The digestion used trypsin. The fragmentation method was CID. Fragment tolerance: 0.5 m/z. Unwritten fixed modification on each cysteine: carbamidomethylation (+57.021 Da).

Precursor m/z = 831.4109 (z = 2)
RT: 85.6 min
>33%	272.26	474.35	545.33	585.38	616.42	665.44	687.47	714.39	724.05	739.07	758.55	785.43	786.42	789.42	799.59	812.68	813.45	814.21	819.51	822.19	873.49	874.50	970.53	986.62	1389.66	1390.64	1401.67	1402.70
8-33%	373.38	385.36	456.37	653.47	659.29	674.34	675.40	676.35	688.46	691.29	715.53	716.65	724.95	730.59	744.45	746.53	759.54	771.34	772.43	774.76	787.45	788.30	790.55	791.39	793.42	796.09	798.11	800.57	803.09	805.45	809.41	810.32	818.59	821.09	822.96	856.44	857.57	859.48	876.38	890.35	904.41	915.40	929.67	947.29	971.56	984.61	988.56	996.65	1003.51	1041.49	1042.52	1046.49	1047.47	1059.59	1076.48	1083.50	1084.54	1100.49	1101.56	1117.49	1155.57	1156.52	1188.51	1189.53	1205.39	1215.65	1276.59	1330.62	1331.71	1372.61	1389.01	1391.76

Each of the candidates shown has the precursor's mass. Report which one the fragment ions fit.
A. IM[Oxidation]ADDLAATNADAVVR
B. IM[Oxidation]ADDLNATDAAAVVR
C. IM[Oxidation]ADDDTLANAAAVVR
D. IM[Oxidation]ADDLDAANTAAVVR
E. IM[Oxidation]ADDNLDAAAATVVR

Pick E, IM[Oxidation]ADDNLDAAAATVVR.

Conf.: 99%
Peak annotations:
373.38 y3
456.37 y4-18
474.35 y4
545.33 y5
616.42 y6
659.29 b6-17
676.35 b6
687.47 y7
688.46 y7+i
758.55 y8
759.54 y8+i
771.34 b7-18
789.42 b7
790.55 b7+i
822.19 precursor-18^2
873.49 y9
874.50 y9+i
876.38 a8
904.41 b8
986.62 y10
1046.49 b10
1047.47 b10+i
1100.49 y11 or b11-17
1117.49 b11
1188.51 b12
1189.53 b12+i
1215.65 y12
1330.62 y13
1331.71 y13+i
1401.67 y14
1402.70 y14+i